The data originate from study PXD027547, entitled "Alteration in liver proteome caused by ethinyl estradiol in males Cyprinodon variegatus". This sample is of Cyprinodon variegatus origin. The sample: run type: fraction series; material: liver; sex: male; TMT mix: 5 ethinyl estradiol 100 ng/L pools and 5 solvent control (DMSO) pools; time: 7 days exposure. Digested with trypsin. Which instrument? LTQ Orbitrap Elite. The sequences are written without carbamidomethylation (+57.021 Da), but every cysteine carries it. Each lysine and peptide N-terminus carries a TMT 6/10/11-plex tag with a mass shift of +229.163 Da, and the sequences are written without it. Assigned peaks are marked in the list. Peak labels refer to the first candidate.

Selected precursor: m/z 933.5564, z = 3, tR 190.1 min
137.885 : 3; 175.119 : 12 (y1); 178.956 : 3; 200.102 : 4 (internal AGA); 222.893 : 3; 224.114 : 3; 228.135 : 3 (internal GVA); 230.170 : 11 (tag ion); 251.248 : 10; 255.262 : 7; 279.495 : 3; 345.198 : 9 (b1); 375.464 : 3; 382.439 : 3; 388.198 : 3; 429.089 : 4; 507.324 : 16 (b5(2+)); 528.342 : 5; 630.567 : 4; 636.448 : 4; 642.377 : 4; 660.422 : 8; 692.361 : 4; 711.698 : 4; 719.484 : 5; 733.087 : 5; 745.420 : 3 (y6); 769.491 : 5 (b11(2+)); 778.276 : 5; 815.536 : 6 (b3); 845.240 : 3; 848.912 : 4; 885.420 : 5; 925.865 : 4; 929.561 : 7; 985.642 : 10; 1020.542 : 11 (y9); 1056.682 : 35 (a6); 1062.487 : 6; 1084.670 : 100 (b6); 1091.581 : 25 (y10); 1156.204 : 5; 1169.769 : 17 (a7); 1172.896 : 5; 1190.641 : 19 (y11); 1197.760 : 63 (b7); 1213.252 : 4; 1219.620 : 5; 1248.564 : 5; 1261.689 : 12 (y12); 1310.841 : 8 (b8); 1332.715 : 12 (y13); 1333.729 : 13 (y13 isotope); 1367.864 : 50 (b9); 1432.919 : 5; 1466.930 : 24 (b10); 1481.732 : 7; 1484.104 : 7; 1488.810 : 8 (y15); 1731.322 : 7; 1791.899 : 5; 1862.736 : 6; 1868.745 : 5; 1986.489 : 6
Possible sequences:
- DLKPTAIIGVAAVAGAFSEQIIR	99%
Mods: only the fixed ones | Elemental formula: C122[13C]8H218N30[15N]2O35 | Calculated monoisotopic mass: 2797.6471 Da | Share of listed intensity explained: 70% | Backbone bonds with an ion: 14 of 22 | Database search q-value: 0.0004 | Protein match: Malic enzyme (A0A3Q2C6D4) | Order not fixed by the main ion series: L2-K3, P4-T5, G15-F17, S18-I22